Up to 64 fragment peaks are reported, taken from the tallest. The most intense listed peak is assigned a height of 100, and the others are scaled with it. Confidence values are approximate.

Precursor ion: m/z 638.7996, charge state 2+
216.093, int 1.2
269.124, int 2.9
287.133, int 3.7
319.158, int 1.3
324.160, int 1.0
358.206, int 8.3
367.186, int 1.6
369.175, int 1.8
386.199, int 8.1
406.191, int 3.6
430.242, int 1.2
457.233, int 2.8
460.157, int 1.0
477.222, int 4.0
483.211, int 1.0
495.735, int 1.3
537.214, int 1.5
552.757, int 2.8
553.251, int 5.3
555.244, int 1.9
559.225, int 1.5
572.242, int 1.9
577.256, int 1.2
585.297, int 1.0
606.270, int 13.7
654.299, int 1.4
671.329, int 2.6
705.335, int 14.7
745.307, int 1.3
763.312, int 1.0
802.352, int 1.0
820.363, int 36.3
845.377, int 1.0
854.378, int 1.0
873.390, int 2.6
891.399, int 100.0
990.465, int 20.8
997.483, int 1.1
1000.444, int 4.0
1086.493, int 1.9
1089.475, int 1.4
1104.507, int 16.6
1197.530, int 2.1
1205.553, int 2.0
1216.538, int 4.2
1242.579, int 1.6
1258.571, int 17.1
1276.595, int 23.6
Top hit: ATNVADVEASGDK
Assignment confidence: 0.99
Calculated monoisotopic mass: 1275.5943 Da
Backbone bonds with an ion: 10 of 12
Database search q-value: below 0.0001
Organism: Periconia digitata
Neutral mass: 1275.585 Da
Stretches of unproven order: G11-K13
Fragment annotation:
216.093, int 1.2 unknown
269.124, int 2.9 b3-H2O
287.133, int 3.7 b3
319.158, int 1.3 y3
324.160, int 1.0 unknown
358.206, int 8.3 a4
367.186, int 1.6 unknown
369.175, int 1.8 b4-NH3
386.199, int 8.1 b4
406.191, int 3.6 y4
430.242, int 1.2 unknown
457.233, int 2.8 b5
460.157, int 1.0 unknown
477.222, int 4.0 y5
483.211, int 1.0 unknown
495.735, int 1.3 y10^2
537.214, int 1.5 unknown
552.757, int 2.8 y11^2
553.251, int 5.3 unknown
555.244, int 1.9 unknown
559.225, int 1.5 unknown
572.242, int 1.9 unknown
577.256, int 1.2 unknown
585.297, int 1.0 unknown
606.270, int 13.7 y6
654.299, int 1.4 b7-NH3
671.329, int 2.6 b7
705.335, int 14.7 y7
745.307, int 1.3 unknown
763.312, int 1.0 unknown
802.352, int 1.0 y8-H2O
820.363, int 36.3 y8
845.377, int 1.0 unknown
854.378, int 1.0 b9-NH3
873.390, int 2.6 y9-H2O
891.399, int 100.0 y9
990.465, int 20.8 y10
997.483, int 1.1 unknown
1000.444, int 4.0 unknown
1086.493, int 1.9 y11-H2O
1089.475, int 1.4 unknown
1104.507, int 16.6 y11
1197.530, int 2.1 unknown
1205.553, int 2.0 y12
1216.538, int 4.2 unknown
1242.579, int 1.6 unknown
1258.571, int 17.1 unknown
1276.595, int 23.6 p

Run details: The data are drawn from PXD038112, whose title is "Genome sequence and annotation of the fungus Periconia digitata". Sample: Periconia digitata. Experimental condition: strain: Y3 (CNCM I-4278); material: mycelium. The sample was digested using trypsin. Mass spectrometer: timsTOF Pro.